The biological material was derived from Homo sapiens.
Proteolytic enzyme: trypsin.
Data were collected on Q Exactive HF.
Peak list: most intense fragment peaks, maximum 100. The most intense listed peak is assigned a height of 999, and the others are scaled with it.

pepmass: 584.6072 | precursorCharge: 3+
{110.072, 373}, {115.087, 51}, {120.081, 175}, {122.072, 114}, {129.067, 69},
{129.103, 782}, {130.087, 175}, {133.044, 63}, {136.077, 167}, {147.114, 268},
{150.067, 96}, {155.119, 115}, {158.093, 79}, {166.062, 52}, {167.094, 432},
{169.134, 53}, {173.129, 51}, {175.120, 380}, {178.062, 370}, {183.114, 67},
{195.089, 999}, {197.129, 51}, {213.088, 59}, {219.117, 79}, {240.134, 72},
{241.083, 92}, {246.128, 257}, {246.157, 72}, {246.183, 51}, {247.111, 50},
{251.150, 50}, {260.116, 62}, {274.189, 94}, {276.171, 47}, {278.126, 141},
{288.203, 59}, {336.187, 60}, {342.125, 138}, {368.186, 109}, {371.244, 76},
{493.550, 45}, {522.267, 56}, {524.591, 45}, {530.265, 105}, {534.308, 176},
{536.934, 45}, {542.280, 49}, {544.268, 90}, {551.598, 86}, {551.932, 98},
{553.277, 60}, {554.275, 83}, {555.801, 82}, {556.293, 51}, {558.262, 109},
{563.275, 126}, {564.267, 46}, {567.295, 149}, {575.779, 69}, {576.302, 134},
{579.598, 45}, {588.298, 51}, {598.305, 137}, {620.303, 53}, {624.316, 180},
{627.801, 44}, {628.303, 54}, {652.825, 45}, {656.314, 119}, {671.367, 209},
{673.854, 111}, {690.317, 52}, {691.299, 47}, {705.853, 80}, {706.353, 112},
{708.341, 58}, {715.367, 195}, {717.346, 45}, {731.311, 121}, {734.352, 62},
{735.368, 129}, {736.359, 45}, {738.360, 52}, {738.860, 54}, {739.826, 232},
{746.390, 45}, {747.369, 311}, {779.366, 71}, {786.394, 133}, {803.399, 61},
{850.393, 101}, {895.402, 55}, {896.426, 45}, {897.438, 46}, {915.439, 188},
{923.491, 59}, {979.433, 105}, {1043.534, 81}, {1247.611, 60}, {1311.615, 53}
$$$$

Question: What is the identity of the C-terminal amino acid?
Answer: That is arginine (R).

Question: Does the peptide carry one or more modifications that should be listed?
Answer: Yes, record oxidation on M3 and oxidation on M12.

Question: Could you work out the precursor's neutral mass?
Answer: Evaluating 3 × (m/z − 1.00728) gives 1750.800 Da.

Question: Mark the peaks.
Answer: 175.120 y(1) | 288.203 y(2) | 598.305 y(4) | 735.368 y(5) | 368.186 y(5)²⁺ | 850.393 y(6) | 979.433 y(7) | 554.275 y(8)²⁺ | 627.801 y(9)²⁺ | 1311.615 y(10) | 656.314 y(10)²⁺ | 705.853 y(11)²⁺ | 779.366 y(12)²⁺ | 195.089 b(2) | 342.125 b(3) | 158.093 y(1)-NH3 | 371.244 y(3)-CH4SO | 534.308 y(4)-CH4SO | 671.367 y(5)-CH4SO | 336.187 y(5)-CH4SO²⁺ | 786.394 y(6)-CH4SO | 915.439 y(7)-CH4SO | 1043.534 y(8)-CH4SO | 522.267 y(8)-CH4SO²⁺ | 624.316 y(10)-CH4SO²⁺ | 673.854 y(11)-CH4SO²⁺ | 747.369 y(12)-CH4SO²⁺ | 278.126 b(3)-CH4SO | 167.094 a(2) | 563.275 precursor-CH4SO³⁺ | 110.072 H immonium | 120.081 F immonium | 136.077 Y immonium | 628.303 y(9)²⁺ 13C | 706.353 y(11)²⁺ 13C

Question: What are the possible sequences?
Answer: GHM[+15.9949]VGFKEDHYM[+15.9949]LR
Confidence: 99%
Competing matches: nothing close